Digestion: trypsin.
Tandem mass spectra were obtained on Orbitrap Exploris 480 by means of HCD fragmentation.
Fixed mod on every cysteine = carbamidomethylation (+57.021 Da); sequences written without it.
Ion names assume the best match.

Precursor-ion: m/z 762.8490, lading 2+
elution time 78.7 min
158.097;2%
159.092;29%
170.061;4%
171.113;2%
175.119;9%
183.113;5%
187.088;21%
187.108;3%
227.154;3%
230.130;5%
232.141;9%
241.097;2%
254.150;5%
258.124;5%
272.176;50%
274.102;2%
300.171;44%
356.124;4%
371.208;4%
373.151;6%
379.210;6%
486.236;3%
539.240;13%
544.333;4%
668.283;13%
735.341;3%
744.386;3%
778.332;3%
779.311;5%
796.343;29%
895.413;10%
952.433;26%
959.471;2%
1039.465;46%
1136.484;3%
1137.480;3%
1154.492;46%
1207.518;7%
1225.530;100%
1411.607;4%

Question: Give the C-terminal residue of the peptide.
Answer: R = arginine.

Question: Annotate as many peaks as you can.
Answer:
159.092 immonium W
175.119 y1
230.130 int WA-CO
232.141 y2
258.124 int WA
272.176 a2
274.102 int ADS
300.171 b2
371.208 b3
373.151 int WAD
379.210 y3
486.236 b4
539.240 y4
668.283 y5
778.332 y6-H2O
779.311 y6-NH3
796.343 y6
895.413 y7
952.433 y8
1039.465 y9
1136.484 y10-H2O
1137.480 y10-H2O+i
1154.492 y10
1207.518 y11-H2O
1225.530 y11
1411.607 y12

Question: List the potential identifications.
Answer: LWADSGVQECFGR
Confidence: 99%

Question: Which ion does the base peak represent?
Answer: The peak at m/z 1225.530 belongs to y11, i.e. the last 11 residues (ADSGVQECFGR), charge 1+.

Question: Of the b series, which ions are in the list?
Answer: b2, b3 and b4.

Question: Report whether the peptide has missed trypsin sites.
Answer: No, none.

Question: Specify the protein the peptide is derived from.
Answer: Guanine nucleotide-binding protein G(O) subunit alpha 1 isoform 2 (GaO2, D2XZ05), residues 131 to 143; it is shared, with other genes numbering 2.